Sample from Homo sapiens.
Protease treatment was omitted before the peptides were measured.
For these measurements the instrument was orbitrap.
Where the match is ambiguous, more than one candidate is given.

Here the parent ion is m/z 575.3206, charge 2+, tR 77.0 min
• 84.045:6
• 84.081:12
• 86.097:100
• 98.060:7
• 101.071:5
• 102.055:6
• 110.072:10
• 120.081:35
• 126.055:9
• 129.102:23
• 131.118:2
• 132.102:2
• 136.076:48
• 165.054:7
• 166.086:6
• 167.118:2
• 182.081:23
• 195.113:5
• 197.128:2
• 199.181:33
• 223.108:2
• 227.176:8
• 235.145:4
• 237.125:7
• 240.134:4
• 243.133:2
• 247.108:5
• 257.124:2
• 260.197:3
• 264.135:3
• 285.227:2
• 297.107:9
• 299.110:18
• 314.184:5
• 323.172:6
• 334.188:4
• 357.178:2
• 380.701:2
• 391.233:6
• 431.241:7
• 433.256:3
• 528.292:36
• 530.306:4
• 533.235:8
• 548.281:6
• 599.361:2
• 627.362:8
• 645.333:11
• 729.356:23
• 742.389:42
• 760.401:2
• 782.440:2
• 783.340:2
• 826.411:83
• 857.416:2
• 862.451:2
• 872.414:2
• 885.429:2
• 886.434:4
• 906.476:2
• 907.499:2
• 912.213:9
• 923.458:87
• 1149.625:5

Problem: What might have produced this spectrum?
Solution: ILPPPVHVDY - firm, 99%

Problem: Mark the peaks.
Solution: 86.097 (immonium L/I), 110.072 (immonium H), 136.076 (immonium Y), 167.118 (internal PP-CO), 182.081 (y1), 195.113 (internal PP), 197.128 (internal PV), 199.181 (a2), 227.176 (b2), 297.107 (y2), 334.188 (internal PVH), 391.233 (internal PPPV), 431.241 (internal PPVH), 433.256 (internal PVHV), 528.292 (internal PPPVH), 530.306 (internal PPVHV), 533.235 (y4), 548.281 (internal PVHVD), 627.362 (internal PPPVHV), 645.333 (internal PPVHVD), 729.356 (y6), 826.411 (y7), 923.458 (y8), 1149.625 (prec)

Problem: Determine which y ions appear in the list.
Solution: y1, y2, y4, y6, y7 and y8.

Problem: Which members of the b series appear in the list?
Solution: b2.

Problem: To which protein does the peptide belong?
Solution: General transcription factor IIH subunit 3 (GTF2H3, Q13889), residues 242 to 251.

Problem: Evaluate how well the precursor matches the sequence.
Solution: The calculated m/z comes out at 575.3188, for an error of +3.2 ppm.